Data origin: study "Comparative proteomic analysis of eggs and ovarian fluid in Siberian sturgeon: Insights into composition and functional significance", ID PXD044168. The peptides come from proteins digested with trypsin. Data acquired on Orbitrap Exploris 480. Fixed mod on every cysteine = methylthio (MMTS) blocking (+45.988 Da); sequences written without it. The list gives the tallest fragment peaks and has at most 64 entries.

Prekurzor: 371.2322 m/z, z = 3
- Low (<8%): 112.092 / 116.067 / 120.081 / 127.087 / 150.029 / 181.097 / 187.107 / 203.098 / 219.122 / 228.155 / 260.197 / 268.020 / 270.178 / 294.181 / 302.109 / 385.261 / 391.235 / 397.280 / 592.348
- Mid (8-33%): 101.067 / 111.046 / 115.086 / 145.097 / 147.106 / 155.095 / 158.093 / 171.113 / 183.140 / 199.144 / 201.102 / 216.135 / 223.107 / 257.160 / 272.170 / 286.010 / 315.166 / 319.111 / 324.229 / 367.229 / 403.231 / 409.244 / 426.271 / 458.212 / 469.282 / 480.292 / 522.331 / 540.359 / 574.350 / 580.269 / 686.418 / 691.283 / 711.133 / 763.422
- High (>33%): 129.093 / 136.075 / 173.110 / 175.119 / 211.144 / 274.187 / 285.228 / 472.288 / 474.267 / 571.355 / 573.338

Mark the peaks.
175.119 -> y1+ +R; 274.187 -> y2+ +V; 403.231 -> y3+ +E; 474.267 -> y4+ +A; 573.338 -> y5+ +V; 686.418 -> y6+ +L; 216.135 -> b2+ +SK; 426.271 -> b4+ +PL; 270.178 -> b5++ +L; 469.282 -> b9++; 158.093 -> y1-NH3+; 257.160 -> y2-NH3+; 409.244 -> b4-NH3+; 522.331 -> b5-NH3+; 324.229 -> int(PLL); 397.280 -> int(LLVA)

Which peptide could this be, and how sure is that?
SKPLLVAEVR (0.99)